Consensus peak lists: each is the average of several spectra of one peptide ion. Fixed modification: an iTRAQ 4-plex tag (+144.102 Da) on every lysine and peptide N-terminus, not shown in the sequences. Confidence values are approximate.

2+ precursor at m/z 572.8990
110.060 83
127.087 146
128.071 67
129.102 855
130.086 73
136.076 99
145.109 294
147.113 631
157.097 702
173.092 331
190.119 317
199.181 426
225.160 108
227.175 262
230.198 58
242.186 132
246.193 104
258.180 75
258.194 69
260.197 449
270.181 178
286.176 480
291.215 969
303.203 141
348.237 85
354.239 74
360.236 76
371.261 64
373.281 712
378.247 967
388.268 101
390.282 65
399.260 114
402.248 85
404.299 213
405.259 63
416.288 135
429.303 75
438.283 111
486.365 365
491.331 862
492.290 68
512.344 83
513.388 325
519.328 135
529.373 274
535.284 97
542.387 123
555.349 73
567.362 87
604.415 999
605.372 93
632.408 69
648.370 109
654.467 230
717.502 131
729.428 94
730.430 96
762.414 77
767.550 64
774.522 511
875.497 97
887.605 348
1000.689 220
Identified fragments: y1 291.215; y2 378.247; y3 491.331; y4 604.415; y5 717.502; y6 774.522; y7 887.605; b1 258.194; b5 654.467; b6 767.550; y2-H2O 360.236; a1 230.198; tag ion 145.109
Best hit: LLGLLISK, probability 99%
Modified residues: only the fixed ones | Monoisotopic mass: 1143.7835 Da | Backbone bonds with an ion: 7 of 7 | Order not fixed by the main ion series: none

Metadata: The sample derives from Plasmodium falciparum. Fragmentation by HCD.